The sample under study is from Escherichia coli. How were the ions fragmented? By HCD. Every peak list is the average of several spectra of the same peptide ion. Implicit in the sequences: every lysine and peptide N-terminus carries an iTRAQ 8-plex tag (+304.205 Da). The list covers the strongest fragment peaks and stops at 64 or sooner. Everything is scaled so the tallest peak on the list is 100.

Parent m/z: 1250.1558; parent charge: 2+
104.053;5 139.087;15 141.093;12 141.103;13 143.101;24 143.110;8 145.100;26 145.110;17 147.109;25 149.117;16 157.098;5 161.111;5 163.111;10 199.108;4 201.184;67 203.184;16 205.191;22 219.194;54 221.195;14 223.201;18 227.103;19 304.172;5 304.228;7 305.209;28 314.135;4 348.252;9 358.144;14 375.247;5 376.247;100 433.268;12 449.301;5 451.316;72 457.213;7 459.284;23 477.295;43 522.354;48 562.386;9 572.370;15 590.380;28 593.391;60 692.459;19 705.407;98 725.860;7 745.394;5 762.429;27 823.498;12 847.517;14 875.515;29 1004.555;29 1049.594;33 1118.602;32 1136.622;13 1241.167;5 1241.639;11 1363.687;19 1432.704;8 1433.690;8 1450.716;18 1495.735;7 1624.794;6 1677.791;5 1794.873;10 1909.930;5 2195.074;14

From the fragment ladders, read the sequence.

The precursor at m/z 1250.1558 with charge 2+ has a neutral mass of 2498.297 Da.

y ladder, starting at 19.018 for water plus a proton, read from the C-terminus:
y1 451.316: +432.298 = K(+304.21)
y2 522.354: +71.038 = A
y3 593.391: +71.037 = A
y4 692.459: +99.068 = V
y5 823.498: +131.039 = M
y7 1049.594: +226.096 = a gap consistent with E + P
y8 1136.622: +87.028 = S
y ion 1495.735: +359.113 = an unresolved gap
y ion 1624.794: +129.059 = E
y ion 1909.930: +285.136 = a gap consistent with E + R, or V + W
Whole peptide (MH+) minus the last y ion: 589.37 = an unresolved gap

From the N-terminus, the b series, with one proton (1.007) as its origin:
b1 376.247: +375.240 = A with the terminal +304.21
b2 477.295: +101.048 = T
b3 590.380: +113.085 = L/I
b4 705.407: +115.027 = D
b5 762.429: +57.022 = G
b6 875.515: +113.086 = L/I
b7 1004.555: +129.040 = E
b8 1118.602: +114.047 = N
b10 1363.687: +245.085 = a gap consistent with M + N
b11 1450.716: +87.029 = S

These steps get as far as ATLDGLEN[gap 245.085]S[gap 226.096]MVAAK, leaving the gaps open. L is written for L/I.

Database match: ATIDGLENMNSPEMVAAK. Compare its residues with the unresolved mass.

245.085: MN, 245.083 by calculation
226.096: PE, 226.095 by calculation
The peptide's calculated mass is 2498.297 Da.

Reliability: firm
What each peak is: 451.316 [y1] | 522.354 [y2] | 593.391 [y3] | 692.459 [y4] | 823.498 [y5] | 1049.594 [y7] | 1136.622 [y8] | 1495.735 [y11] | 1624.794 [y12] | 1794.873 [y14] | 1909.930 [y15] | 376.247 [b1] | 477.295 [b2] | 590.380 [b3] | 705.407 [b4] | 762.429 [b5] | 875.515 [b6] | 1004.555 [b7] | 1118.602 [b8] | 1363.687 [b10] | 1450.716 [b11] | 459.284 [b2-H2O] | 572.370 [b3-H2O] | 1432.704 [b11-H2O] | 1433.690 [b11-NH3] | 348.252 [a1] | 449.301 [a2] | 562.386 [a3] | 847.517 [a6] | 1241.639 [p-NH3²⁺] | 199.108 [internal PE-CO] | 227.103 [internal PE] | 314.135 [internal SPE] | 358.144 [internal PEM] | 457.213 [internal PEMV] | 104.053 [M immonium] | 305.209 [tag ion]